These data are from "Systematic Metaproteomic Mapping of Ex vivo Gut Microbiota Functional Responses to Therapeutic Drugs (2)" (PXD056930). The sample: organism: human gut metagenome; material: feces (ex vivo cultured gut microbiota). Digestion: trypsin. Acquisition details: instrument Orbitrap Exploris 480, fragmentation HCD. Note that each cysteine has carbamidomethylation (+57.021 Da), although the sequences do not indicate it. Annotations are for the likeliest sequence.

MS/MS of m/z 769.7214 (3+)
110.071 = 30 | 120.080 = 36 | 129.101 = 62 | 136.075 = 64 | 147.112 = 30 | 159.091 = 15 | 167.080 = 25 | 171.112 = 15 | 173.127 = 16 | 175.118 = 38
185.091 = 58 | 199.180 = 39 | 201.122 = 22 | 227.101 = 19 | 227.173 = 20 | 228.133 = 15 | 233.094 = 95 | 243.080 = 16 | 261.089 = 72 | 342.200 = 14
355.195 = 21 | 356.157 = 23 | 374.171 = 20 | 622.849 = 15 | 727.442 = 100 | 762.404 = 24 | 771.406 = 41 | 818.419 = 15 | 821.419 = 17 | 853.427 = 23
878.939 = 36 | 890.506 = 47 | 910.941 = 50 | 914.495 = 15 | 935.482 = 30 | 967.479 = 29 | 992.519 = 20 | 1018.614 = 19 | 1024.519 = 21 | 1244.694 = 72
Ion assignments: [(136.075, "immonium Y"), (175.118, "y1"), (199.180, "int LL-CO"), (227.101, "int PE"), (227.173, "int LL"), (233.094, "a2"), (243.080, "b2-H2O"), (261.089, "b2"), (342.200, "int LLD"), (355.195, "int PEK"), (374.171, "b3"), (622.849, "y10++"), (727.442, "y6"), (853.427, "y14++"), (878.939, "y15-CH4SO++"), (890.506, "y7"), (910.941, "y15++"), (935.482, "y16-CH4SO++"), (967.479, "y16++"), (1244.694, "y10")]
Possible peptides:
1. EMLLDAM(+15.99)ENPEKYPQLTIR: 99%
Mods: oxidation on M7; Chemical formula: C100H163N25O33S2; Intensity explained: 61%; Backbone bonds with an ion: 8 of 18; Order not fixed by the main ion series: E1-M2, A6-N9, P10-K12, P14-I18